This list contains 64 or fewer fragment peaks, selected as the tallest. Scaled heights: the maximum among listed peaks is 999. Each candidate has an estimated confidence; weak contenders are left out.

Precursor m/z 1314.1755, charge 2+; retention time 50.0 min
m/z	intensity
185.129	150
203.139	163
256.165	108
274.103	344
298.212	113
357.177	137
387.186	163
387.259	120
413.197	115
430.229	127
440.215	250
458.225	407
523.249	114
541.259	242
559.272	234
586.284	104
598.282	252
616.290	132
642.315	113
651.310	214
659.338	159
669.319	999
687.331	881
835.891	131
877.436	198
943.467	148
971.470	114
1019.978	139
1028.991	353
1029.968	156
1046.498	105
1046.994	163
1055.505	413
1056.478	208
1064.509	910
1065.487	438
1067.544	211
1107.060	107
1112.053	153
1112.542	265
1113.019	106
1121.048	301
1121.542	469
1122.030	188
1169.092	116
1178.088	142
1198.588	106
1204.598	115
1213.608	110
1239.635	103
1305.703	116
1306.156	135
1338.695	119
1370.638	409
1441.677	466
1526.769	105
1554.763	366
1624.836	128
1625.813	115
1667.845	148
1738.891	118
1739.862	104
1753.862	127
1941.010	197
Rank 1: TGDLATGAPGEIRVNTAEMGDAIIAAL
Estimated confidence: almost certain
Chemical formula: C111H187N31O40S
Explained intensity: 65%
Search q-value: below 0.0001
Organism: Akkermansia muciniphila
Measured neutral mass: 2626.336 Da
Annotation: b8-18 (669.32), b22^2 (1064.51), b8 (687.33), b23^2 isotope (1121.54), b22-18^2 (1055.51), b5 (458.23), b21^2 (1028.99), b3 (274.10), b23^2 (1121.05), b23-17^2 (1112.54), b7-18 (598.28), b5-18 (440.22), b6-18 (541.26), b6 (559.27), b18^2 (877.44), y19 (1941.01), y2 (203.14), b4 (387.19), a8 (659.34), b23-18^2 (1112.05), y2-18 (185.13), b21-18^2 (1019.98), int(GDLA) (357.18), b7 (616.29), b17 (1624.84), b18 (1753.86), a5 (430.23), y4 (387.26), b14 (1338.70), b24-17^2 (1169.09), b25-17^2 (1204.60), b20^2 (971.47), int(AII) (298.21), y3-18 (256.17), b13 (1239.64)

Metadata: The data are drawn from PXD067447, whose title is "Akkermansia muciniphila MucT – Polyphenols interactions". The sample was prepared from Akkermansia muciniphila ATCC BAA-835. Recorded for this sample: strain: MucT (ATCC BAA-835); material: cells; medium: basal medium; treatment: vehicle control; time: 21 h. Protease: trypsin. Instrument: Orbitrap Exploris 480; fragmentation: HCD.